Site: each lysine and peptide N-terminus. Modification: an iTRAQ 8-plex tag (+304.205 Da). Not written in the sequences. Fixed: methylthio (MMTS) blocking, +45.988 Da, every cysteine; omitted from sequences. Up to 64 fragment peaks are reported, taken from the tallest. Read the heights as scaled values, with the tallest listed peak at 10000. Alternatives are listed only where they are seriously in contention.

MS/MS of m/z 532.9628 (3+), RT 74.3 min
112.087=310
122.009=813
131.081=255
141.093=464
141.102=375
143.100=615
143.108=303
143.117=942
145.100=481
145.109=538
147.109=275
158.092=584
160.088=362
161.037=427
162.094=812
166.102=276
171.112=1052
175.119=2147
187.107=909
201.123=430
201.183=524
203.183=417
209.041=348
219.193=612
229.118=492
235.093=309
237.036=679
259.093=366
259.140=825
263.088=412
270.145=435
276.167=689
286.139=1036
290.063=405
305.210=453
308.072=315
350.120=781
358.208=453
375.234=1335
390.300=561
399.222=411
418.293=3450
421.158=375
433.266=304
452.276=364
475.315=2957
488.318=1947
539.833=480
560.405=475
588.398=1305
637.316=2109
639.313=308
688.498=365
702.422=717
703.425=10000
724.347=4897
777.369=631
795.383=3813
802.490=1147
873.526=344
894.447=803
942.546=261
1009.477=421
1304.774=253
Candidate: LGLDVASCLVTR
Reliability: 0.99
Modifications: only the fixed ones | Chemical formula: C61[13C]7H121N18[15N]O20S2 | Calculated monoisotopic mass: 1595.8682 Da | Backbone bonds with an ion: 11 of 11 | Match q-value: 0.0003 | Observed mass: 1595.867 Da | Stretches of unproven order: none
Peaks accounted for:
112.087=310 = imm R-NH3
122.009=813 = ?
131.081=255 = ?
141.093=464 = ?
141.102=375 = ?
143.100=615 = ?
143.108=303 = ?
143.117=942 = GL-CO internal
145.100=481 = ?
145.109=538 = ?
147.109=275 = ?
158.092=584 = y1-NH3+
160.088=362 = ?
161.037=427 = ?
162.094=812 = ?
166.102=276 = ?
171.112=1052 = GL internal
175.119=2147 = y1+
187.107=909 = ?
201.123=430 = VT internal
201.183=524 = ?
203.183=417 = ?
209.041=348 = SC-CO internal
219.193=612 = ?
229.118=492 = LD internal
235.093=309 = CL-CO internal
237.036=679 = SC internal
259.093=366 = ?
259.140=825 = y2-NH3+
263.088=412 = CL internal
270.145=435 = ?
276.167=689 = y2+
286.139=1036 = GLD internal
290.063=405 = ASC-H2O internal
305.210=453 = cleaved tag
308.072=315 = ASC internal
350.120=781 = SCL internal
358.208=453 = y3-NH3+
375.234=1335 = y3+
390.300=561 = a1+
399.222=411 = LDVA internal
418.293=3450 = b1+
421.158=375 = ASCL internal
433.266=304 = ?
452.276=364 = ?
475.315=2957 = b2+
488.318=1947 = y4+
539.833=480 = ?
560.405=475 = a3+
588.398=1305 = b3+
637.316=2109 = y5+
639.313=308 = ?
688.498=365 = ?
702.422=717 = ?
703.425=10000 = b4+
724.347=4897 = y6+
777.369=631 = y7-H2O+
795.383=3813 = y7+
802.490=1147 = b5+
873.526=344 = b6+
894.447=803 = y8+
942.546=261 = b7-H2O+
1009.477=421 = y9+
1304.774=253 = ?

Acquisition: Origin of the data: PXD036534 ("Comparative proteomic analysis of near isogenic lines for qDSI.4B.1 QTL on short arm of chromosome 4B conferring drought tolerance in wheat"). The sample is from Triticum aestivum. Near-isogenic wheat lines differing at the drought tolerance QTL qDSI.4B.1 on chromosome 4BS (tolerant versus susceptible isolines) were grown under well-watered or drought stress conditions, and flag leaves were sampled 7 days after anthesis. Leaf proteomes were compared by iTRAQ 8-plex labelling to find proteins behind the tolerance, with three biological replicates. Experimental condition: strain: near-isogenic line pair qDSI.4B.1-8; material: flag leaf; time: 7 days after anthesis; fraction: 8. The peptides result from digestion with trypsin. Measurements were performed with Q Exactive HF as the instrument.